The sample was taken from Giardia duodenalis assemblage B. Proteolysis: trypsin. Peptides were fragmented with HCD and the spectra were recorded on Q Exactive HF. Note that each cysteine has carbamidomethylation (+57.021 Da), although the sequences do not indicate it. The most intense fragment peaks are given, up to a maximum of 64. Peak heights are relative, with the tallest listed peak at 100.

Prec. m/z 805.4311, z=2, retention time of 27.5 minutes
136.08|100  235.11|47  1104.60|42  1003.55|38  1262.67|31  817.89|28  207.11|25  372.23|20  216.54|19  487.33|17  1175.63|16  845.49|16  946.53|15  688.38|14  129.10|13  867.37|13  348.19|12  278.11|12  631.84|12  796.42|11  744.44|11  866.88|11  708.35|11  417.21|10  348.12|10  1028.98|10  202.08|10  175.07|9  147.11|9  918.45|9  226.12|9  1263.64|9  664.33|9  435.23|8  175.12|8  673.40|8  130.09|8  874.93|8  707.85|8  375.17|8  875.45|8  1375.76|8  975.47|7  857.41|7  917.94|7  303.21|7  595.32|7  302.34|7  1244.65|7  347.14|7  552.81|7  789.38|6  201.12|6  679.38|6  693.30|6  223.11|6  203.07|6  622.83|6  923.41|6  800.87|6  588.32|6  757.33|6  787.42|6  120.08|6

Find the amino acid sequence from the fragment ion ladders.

The precursor, m/z 805.4311 with charge state 2+, has neutral mass 1608.848 Da.

From the C-terminus, the y series, with water plus one proton (19.018) as its origin:
y1 147.11: +128.09 = K
y2 303.21: +156.10 = R
y4 487.33: +184.12 = possibly A + L/I
y(n) 673.40: +186.07 = possibly W, or A + D, or E + G
y(n) 744.44: +71.04 = A
y(n) 845.49: +101.05 = T
y(n) 946.53: +101.04 = T
y(n) 1003.55: +57.02 = G
y(n) 1104.60: +101.05 = T
y(n) 1175.63: +71.03 = A
y(n) 1262.67: +87.04 = S
y(n) 1375.76: +113.09 = L/I
Beyond the last y ion, up to the whole peptide (MH+): 234.09 = possibly A + Y, or F + S, or H + P

The b-ion series, read from the N-terminus, with a start of 1.007 (one proton):
b2 235.11: +234.10 = possibly A + Y, or F + S, or H + P
b3 348.19: +113.08 = L/I
b4 435.23: +87.04 = S
b(n) 664.33: +229.10 = possibly Q + T

So far the sequence reads [gap 234.10]LSATGTTA[gap 186.07][gap 184.12]RK, with masses in place of the unread parts. Leu and Ile weigh the same, so both are written L.

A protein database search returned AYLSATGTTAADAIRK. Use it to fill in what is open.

- AY: calculated 234.100, observed 234.10
- AD: calculated 186.064, observed 186.07
- AI: calculated 184.121, observed 184.12
The peptide's calculated mass is 1608.847 Da.

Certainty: 99%
Interpreted peaks: 129.10 -> y(1)-H2O, 130.09 -> y(1)-NH3, 136.08 -> imm. Y, 147.11 -> y(1), 201.12 -> int(LS), 207.11 -> a(2), 235.11 -> b(2), 303.21 -> y(2), 348.19 -> b(3), 417.21 -> b(4)-H2O, 435.23 -> b(4), 487.33 -> y(4), 552.81 -> y(11)++, 588.32 -> y(12)++, 622.83 -> y(13)-H2O++, 631.84 -> y(13)++, 664.33 -> b(7), 673.40 -> y(6), 679.38 -> y(14)-H2O++, 688.38 -> y(14)++, 744.44 -> y(7), 796.42 -> prec-H2O++, 845.49 -> y(8), 946.53 -> y(9), 1003.55 -> y(10), 1104.60 -> y(11), 1175.63 -> y(12), 1244.65 -> y(13)-H2O, 1262.67 -> y(13), 1375.76 -> y(14)